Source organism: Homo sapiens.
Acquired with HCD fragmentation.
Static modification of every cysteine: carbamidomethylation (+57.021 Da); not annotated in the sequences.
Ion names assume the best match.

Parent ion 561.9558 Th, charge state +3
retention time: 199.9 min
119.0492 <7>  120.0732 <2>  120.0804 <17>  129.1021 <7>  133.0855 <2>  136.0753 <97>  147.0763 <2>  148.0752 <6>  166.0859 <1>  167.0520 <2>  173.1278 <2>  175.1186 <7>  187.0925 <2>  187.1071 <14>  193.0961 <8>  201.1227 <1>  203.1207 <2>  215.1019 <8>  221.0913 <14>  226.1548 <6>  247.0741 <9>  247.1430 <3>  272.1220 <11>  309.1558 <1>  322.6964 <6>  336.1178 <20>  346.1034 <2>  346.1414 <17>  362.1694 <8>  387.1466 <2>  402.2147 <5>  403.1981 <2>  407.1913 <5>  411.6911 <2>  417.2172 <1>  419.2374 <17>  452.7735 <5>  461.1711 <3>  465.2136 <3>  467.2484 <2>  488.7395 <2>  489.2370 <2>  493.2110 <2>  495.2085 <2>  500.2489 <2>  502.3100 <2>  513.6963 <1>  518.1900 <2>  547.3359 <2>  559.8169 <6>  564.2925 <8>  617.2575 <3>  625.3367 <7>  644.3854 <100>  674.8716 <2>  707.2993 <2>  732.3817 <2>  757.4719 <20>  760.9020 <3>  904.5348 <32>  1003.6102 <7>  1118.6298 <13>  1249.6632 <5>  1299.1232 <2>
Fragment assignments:
ion	m/z
y1 +R	175.1186
y3 +PF	419.2374
y4 +K	547.3359
y5 +P	644.3854
y5 2+	322.6964
y6 +I	757.4719
y7 +F	904.5348
y7 2+	452.7735
y8 +V	1003.6102
y8 2+	502.3100
y9 +D	1118.6298
y9 2+	559.8169
y10 +M	1249.6632
y10 2+	625.3367
y11 2+ +V	674.8716
y12 2+ +D	732.3817
y13 2+ +G	760.9020
b2 +YG	221.0913
b3 +D	336.1178
y3-NH3	402.2147
a2	193.0961
DV-CO internal	187.1071
DV internal	215.1019
PK internal	226.1548
MD internal	247.0741
VF internal	247.1430
GDV internal	272.1220
DVM internal	346.1414
DVF internal	362.1694
DVMD internal	461.1711
MDVF internal	493.2110
imm. F	120.0804
imm. Y	136.0753
Best candidate: YGDVMDVFIPKPFR
Match confidence: 99%
PTMs: none | Chemical formula: C80H118N18O20S | Theoretical neutral mass: 1682.8490 Da | Mass error: -2.1 ppm | Intensity explained: 85% | Protein: TAR DNA-binding protein 43 (TARDBP, Q13148) | Protein's organism: Homo sapiens | Observed mass: 1682.846 Da | Residues whose order the peaks leave open: P12-F13